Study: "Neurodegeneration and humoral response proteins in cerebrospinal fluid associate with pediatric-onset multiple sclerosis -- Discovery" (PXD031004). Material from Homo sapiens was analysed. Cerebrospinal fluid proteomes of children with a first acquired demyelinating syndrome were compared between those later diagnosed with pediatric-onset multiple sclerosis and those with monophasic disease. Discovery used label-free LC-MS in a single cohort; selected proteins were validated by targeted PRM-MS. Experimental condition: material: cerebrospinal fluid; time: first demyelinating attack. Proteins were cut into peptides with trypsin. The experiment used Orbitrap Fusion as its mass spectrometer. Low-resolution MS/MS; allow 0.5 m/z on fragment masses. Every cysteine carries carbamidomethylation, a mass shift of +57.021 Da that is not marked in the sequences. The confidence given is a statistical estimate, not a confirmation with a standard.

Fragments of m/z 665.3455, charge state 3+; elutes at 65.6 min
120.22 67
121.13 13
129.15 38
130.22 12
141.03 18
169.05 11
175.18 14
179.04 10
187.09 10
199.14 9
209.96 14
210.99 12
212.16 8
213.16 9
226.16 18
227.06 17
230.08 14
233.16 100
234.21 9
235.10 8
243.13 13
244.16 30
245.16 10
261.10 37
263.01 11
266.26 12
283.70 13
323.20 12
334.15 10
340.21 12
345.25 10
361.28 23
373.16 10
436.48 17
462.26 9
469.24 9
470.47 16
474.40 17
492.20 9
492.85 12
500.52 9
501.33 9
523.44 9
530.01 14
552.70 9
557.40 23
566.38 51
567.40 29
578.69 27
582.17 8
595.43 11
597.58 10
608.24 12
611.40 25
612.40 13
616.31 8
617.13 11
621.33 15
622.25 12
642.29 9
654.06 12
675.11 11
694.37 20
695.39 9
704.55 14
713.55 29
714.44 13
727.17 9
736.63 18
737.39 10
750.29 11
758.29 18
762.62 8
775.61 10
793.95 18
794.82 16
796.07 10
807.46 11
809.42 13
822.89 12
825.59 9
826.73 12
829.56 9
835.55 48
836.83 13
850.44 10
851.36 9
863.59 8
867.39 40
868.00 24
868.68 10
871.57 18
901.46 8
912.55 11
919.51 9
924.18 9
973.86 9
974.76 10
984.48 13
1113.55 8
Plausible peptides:
  FLFDTKEEILM(ox)HLWR [high]
PTMs: oxidation on M11
Elemental formula: C94H140N22O24S
Calculated monoisotopic mass: 1993.0132 Da
Source protein: Beta-Ala-His dipeptidase (CNDP1, Q96KN2)
Protein positions: 329-343
Precursor neutral mass: 1993.015 Da
Residues the ladder does not order: T5-E7
Peak assignments: {"immonium F": 120.22, "y1": 175.18, "a2": 233.16, "b2": 261.10, "y2": 361.28, "y3": 474.40, "y7++": 492.85, "b4": 523.44, "y8++": 557.40, "y4": 611.40, "y4 13C": 612.40, "y11++": 736.63, "y5": 758.29, "y12++": 793.95, "y13++": 867.39, "y6": 871.57, "b14-H2O++": 901.46, "y14++": 924.18, "y7": 984.48, "y8": 1113.55}